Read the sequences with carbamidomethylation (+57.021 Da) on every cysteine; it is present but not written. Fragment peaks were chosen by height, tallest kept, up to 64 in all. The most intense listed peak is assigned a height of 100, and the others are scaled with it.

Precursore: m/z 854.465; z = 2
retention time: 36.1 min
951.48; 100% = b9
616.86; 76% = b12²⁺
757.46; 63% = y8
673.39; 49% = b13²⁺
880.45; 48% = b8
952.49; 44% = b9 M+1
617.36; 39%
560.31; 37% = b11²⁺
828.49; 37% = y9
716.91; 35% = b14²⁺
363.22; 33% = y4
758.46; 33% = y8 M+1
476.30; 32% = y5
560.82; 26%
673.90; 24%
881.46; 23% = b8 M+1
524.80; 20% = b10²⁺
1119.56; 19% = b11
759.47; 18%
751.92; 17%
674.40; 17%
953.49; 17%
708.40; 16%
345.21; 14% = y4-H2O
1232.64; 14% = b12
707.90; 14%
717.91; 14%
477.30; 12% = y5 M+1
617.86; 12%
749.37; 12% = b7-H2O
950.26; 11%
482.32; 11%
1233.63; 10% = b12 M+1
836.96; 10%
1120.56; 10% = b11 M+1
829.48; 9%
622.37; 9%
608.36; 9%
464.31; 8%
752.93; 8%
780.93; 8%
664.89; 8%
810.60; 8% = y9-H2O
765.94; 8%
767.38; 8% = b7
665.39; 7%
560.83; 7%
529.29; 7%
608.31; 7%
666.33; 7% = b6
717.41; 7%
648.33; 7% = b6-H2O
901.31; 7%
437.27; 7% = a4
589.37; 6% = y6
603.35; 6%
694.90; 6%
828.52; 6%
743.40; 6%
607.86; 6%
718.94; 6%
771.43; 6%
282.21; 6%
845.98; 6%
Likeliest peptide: VDHINSTIAPALISSGL
Confidence: confident
Modifications: none
Elemental formula: C75H126N20O25
Explained intensity: 65%
Bonds covered: 9 of 16
Protein's organism: Homo sapiens
Termini: one end was not made by the enzyme
Order not shown by the fragments: V1-S6, S15-L17

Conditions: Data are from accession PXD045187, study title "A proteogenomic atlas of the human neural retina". Sample from Homo sapiens. The sample: material: neural retina; clinical group: healthy (no visual impairment). The protease here was chymotrypsin. Instrument | timsTOF Pro 2. Fragment m/z values are accurate only to about 0.5.